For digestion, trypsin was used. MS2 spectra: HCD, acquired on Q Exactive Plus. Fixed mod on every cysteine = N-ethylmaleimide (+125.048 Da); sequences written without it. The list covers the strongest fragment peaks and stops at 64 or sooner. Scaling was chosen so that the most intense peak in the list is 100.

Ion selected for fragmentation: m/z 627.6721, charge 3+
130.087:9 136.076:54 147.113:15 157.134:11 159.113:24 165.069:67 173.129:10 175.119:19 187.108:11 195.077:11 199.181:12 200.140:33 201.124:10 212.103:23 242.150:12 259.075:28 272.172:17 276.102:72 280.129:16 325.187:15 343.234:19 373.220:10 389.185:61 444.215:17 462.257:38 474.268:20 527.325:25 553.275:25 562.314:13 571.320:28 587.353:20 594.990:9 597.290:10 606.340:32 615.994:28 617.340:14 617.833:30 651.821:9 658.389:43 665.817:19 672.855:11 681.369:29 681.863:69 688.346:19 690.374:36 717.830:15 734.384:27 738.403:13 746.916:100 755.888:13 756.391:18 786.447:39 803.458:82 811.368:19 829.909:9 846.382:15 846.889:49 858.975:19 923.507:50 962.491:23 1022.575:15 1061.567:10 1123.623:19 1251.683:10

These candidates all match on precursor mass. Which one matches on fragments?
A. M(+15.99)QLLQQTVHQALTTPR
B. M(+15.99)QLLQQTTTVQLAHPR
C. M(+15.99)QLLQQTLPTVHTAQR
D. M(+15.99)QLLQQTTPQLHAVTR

Which one? A, M(+15.99)QLLQQTVHQALTTPR.

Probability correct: 99%
Peak identities: 175.119 [y1], 272.172 [y2], 373.220 [y3], 474.268 [y4], 587.353 [y5], 658.389 [y6], 786.447 [y7], 923.507 [y8], 462.257 [y8²⁺], 1022.575 [y9], 1123.623 [y10], 562.314 [y10²⁺], 1251.683 [y11], 690.374 [y12²⁺], 746.916 [y13²⁺], 803.458 [y14²⁺], 276.102 [b2], 389.185 [b3], 617.340 [y11-H2O²⁺], 617.833 [y11-NH3²⁺], 681.369 [y12-H2O²⁺], 681.863 [y12-NH3²⁺], 738.403 [y13-NH3²⁺], 858.975 [y15-NH3²⁺], 212.103 [b2-CH4SO], 259.075 [b2-NH3], 325.187 [b3-CH4SO], 606.340 [precursor-CH4SO³⁺], 173.129 [int TV-CO], 201.124 [int TV], 242.150 [int QL]